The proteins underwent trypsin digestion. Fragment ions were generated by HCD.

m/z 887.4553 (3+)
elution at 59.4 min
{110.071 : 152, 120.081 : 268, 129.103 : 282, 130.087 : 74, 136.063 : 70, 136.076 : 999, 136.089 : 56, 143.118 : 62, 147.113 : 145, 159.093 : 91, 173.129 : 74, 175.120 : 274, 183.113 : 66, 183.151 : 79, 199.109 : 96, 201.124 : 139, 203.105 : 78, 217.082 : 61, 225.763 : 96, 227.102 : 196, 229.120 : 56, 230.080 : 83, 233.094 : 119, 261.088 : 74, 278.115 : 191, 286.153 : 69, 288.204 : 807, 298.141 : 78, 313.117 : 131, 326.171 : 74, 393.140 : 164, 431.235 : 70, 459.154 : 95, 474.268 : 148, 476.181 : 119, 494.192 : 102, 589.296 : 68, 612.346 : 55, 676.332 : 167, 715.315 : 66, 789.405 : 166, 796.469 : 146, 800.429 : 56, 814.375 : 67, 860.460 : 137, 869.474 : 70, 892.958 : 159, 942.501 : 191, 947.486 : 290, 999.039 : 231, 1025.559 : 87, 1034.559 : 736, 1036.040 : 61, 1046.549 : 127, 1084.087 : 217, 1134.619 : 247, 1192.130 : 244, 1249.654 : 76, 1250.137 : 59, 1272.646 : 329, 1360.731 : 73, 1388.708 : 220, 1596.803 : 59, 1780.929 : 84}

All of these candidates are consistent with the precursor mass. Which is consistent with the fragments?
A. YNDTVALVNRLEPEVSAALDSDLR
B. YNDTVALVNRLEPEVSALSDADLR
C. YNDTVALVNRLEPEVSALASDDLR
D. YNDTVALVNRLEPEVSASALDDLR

Choice B (YNDTVALVNRLEPEVSALSDADLR). Count of matched b and y ions: 18 for A, 21 for B, 19 for C and 18 for D.

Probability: 99%
Peak identities:
m/z 136.076: imm. Y
m/z 173.129: int(TV-CO)
m/z 175.120: y_1
m/z 183.113: int(TV-H2O)
m/z 199.109: int(EP-CO)
m/z 201.124: int(TV)
m/z 217.082: int(DT)
m/z 227.102: int(EP)
m/z 229.120: y_4-NH3++
m/z 230.080: int(ND)
m/z 261.088: b_2-NH3
m/z 278.115: b_2
m/z 288.204: y_2
m/z 326.171: int(PEV)
m/z 393.140: b_3
m/z 474.268: y_4
m/z 476.181: b_4-H2O
m/z 494.192: b_4
m/z 589.296: y_5
m/z 676.332: y_6
m/z 789.405: y_7
m/z 860.460: y_8
m/z 892.958: y_16++
m/z 942.501: y_17++
m/z 947.486: y_9
m/z 999.039: y_18++
m/z 1025.559: y_19-H2O++
m/z 1034.559: y_19++
m/z 1046.549: y_10
m/z 1084.087: y_20++
m/z 1134.619: y_21++
m/z 1192.130: y_22++
m/z 1272.646: y_12
m/z 1360.731: a_12
m/z 1388.708: b_12
m/z 1596.803: b_14-H2O